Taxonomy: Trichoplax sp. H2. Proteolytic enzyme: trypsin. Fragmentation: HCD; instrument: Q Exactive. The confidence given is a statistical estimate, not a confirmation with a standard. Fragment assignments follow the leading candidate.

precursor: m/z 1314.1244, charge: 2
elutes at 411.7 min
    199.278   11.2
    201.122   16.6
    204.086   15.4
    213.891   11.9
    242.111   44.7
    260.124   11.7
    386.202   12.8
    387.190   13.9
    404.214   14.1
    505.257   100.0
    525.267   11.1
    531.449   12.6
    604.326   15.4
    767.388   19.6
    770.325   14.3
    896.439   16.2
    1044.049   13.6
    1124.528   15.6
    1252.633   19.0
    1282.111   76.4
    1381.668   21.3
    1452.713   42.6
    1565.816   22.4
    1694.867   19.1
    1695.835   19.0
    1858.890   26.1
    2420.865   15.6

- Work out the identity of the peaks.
  404.214 (y3); 505.257 (y4); 604.326 (y5); 767.388 (y6); 896.439 (y7); 1124.528 (y9); 1252.633 (y10); 1381.668 (y11); 1452.713 (y12); 1565.816 (y13); 1694.867 (y14); 260.124 (b3); 770.325 (b7); 386.202 (y3-H2O); 387.190 (y3-NH3); 242.111 (b3-H2O); 1282.111 (p-CH4SO(2+)); 201.122 (int(IS))

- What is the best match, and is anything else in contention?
  1) STAISM[+15.9949]YYELAEKDLEYVTQEK [0.99]

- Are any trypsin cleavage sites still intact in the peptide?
  The peptide has 1, after K13.

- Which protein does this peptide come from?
  Tr-type G domain-containing protein (TRIADDRAFT_37398, B3RSP1, Trichoplax adhaerens), residues 60 to 81.

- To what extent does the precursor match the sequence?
  By calculation the m/z is 1314.1253, which means an error of -0.7 ppm.